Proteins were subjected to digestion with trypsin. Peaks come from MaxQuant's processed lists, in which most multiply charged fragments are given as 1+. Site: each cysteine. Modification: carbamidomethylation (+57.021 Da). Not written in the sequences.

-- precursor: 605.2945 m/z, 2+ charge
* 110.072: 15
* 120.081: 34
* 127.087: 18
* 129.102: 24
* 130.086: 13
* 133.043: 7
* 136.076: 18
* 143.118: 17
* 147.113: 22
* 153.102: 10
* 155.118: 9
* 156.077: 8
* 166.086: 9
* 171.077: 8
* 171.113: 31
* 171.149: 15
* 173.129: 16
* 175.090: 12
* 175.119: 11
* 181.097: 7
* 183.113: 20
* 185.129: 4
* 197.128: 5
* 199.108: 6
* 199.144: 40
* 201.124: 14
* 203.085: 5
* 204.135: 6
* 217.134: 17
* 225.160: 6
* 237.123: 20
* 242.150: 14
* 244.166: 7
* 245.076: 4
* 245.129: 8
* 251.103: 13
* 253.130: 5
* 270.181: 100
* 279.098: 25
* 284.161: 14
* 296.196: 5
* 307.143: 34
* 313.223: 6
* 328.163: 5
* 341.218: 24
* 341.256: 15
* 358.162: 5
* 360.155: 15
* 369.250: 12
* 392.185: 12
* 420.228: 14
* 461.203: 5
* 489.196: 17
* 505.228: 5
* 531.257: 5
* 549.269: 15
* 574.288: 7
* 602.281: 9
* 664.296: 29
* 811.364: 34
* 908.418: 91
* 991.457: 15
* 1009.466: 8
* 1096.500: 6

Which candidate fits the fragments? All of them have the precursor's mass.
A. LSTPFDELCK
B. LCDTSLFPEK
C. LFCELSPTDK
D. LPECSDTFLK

Choice A (LSTPFDELCK). Matched ions (b and y): 10 for A, 2 for B, 2 for C and 2 for D.

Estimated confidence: confident, 99%
Identified fragments: Imm-F (120.081) | y(1)-H2O (129.102) | y(1)-NH3 (130.086) | Imm-C(cam) (133.043) | y(1) (147.113) | a(2) (173.129) | b(2)-H2O (183.113) | b(2) (201.124) | b(3)-H2O (284.161) | y(2) (307.143) | DEL internal (358.162) | PFD internal (360.155) | y(3) (420.228) | TPFD internal (461.203) | PFDE internal (489.196) | FDEL internal (505.228) | y(4)-H2O (531.257) | y(4) (549.269) | PFDEL internal (602.281) | y(5) (664.296) | y(6) (811.364) | y(7) (908.418) | y(8)-H2O (991.457) | y(8) (1009.466) | y(9) (1096.500)